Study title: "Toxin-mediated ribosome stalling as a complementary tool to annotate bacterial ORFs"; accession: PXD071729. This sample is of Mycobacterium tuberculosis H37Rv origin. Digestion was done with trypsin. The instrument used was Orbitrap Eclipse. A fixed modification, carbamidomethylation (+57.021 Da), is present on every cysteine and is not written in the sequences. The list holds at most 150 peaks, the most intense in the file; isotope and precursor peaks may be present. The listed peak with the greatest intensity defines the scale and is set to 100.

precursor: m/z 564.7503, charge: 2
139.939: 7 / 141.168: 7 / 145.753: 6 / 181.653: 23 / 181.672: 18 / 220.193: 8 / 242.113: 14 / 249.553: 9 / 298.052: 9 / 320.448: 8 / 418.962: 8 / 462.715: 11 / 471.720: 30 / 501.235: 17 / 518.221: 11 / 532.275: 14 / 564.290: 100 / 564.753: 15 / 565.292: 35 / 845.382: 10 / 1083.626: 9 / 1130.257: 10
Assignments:
501.235  y5
845.382  y9
471.720  y10²⁺
462.715  y10-H2O²⁺
518.221  b11-H2O²⁺
564.753  p²⁺
242.113  internal-PGS
What it could be:
  DAPGSAEPGDRG	90%
Modifications: none | Chemical formula: C44H69N15O20 | Calculated mass: 1127.4843 Da | Matched intensity: 28% | Backbone bonds with an ion: 3 of 11 | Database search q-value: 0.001 | Organism: Mycobacterium tuberculosis | Measured neutral mass: 1127.486 Da | Stretches of unproven order: D1-A2, G4-E7, P8-G12